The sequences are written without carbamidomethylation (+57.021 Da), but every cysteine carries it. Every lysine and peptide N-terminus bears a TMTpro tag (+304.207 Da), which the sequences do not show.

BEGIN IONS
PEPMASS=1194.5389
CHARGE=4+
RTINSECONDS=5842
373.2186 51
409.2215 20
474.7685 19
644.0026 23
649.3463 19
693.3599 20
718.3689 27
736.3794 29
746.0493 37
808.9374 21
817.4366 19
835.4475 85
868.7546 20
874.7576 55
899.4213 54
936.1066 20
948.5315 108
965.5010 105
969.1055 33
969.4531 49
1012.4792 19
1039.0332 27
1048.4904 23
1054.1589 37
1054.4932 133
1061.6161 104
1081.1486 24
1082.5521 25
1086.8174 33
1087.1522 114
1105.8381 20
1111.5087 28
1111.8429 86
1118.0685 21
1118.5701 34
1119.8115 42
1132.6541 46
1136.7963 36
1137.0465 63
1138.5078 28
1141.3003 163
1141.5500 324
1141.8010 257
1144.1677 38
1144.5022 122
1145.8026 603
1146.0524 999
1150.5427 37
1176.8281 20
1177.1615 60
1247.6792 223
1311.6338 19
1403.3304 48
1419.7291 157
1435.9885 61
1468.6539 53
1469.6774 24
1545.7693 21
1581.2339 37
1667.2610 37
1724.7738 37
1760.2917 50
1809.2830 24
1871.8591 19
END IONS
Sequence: ESQSVLIADGDGS[Phospho]EVS[Phospho]DEEEASFPSEERKPGAGEDTPR (0.90)
PTMs: phosphorylation on S13 and phosphorylation on S16
Elemental formula: C180[13C]14H308N48[15N]4O83P2
Error: -0.8 ppm
Matched intensity: 26%
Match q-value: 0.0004
Organism: Mus musculus
Residues whose order the peaks leave open: E1-Q3, G10-D11, G12-V15, S16-D17, P24-E26, E27-K29, P30-D35, T36-R38
Peak assignments: 1247.68 (b9) | 1419.73 (b11) | 948.53 (b6) | 965.50 (y15++) | 1061.62 (b7) | 835.45 (b5) | 1177.16 (y29+++ 13C) | 874.76 (y21+++) | 899.42 (y9) | 373.22 (y3) | 1132.65 (b8) | 1118.57 (y18++ 13C) | 736.38 (b4) | 1039.03 (y16++) | 718.37 (b4-H2O) | 1082.55 (y17++) | 644.00 (y15+++) | 1118.07 (y18++) | 1545.77 (b13-H3PO4) | 808.94 (y12++) | 1176.83 (y29+++) | 1311.63 (y21++) | 649.35 (b3) | 1871.86 (b15) | 817.44 (b5-H2O)

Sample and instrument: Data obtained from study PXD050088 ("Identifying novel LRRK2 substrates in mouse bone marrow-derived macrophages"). This sample is of Mus musculus origin. Digestion protease: trypsin. Fragmentation was carried out by CID, with Orbitrap Eclipse as the instrument.